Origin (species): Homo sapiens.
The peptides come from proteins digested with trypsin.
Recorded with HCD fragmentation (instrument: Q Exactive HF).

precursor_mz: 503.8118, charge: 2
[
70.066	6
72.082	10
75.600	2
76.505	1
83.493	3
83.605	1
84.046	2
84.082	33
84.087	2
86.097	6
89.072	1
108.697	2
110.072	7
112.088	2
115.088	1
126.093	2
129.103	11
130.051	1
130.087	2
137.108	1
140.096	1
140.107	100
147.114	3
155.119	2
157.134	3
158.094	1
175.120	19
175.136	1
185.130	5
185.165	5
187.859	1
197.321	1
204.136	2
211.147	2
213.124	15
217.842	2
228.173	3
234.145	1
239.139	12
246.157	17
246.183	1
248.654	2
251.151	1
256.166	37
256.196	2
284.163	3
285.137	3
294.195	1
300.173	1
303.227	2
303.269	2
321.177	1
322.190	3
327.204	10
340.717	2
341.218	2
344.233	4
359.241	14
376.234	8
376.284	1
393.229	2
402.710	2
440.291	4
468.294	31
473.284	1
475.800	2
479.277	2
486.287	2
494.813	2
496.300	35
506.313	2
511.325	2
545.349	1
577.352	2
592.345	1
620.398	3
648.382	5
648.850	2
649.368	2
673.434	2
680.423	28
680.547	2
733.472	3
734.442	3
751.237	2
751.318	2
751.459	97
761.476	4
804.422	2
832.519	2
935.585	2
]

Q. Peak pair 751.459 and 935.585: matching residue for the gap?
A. Spacing 184.126 -> lysine (K) with propionylation, residue mass 184.121.

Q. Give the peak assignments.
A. y1 +R (175.120), y2 +A (246.157), y3 +L (359.241), y4 +H (496.300), y4^2 (248.654), y5 +K[Propionyl] (680.423), y5^2 (340.717), y6 +A (751.459), y6^2 (376.234), y7 +K[Propionyl] (935.585), y7^2 (468.294), b2 +AK[Propionyl] (256.166), b3 +A (327.204), b4 +K[Propionyl] (511.325), b5 +H (648.382), b6 +L (761.476), y1-17 (158.094), y4-17 (479.277), b2-17 (239.139), a2 (228.173), a6 (733.472), precursor-18^2 (494.813), internal LA-28 (157.134), internal LA (185.130), internal HL (251.151), internal K[Propionyl]H-28 (294.195), internal K[Propionyl]H (322.190), internal AK[Propionyl]H (393.229), internal K[Propionyl]AK[Propionyl] (440.291), internal AK[Propionyl]HL (506.313), internal K[Propionyl]AK[Propionyl]H (577.352), immonium L/I (86.097), immonium H (110.072), immonium R-17 (112.088)

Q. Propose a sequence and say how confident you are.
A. AK[Propionyl]AK[Propionyl]HLAR (confidence 90%)

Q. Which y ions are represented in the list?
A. y1, y2, y3, y4, y5, y6 and y7.

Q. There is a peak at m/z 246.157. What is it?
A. Peak m/z 246.157 -> y2: the last 2 residues (AR), charge 1+.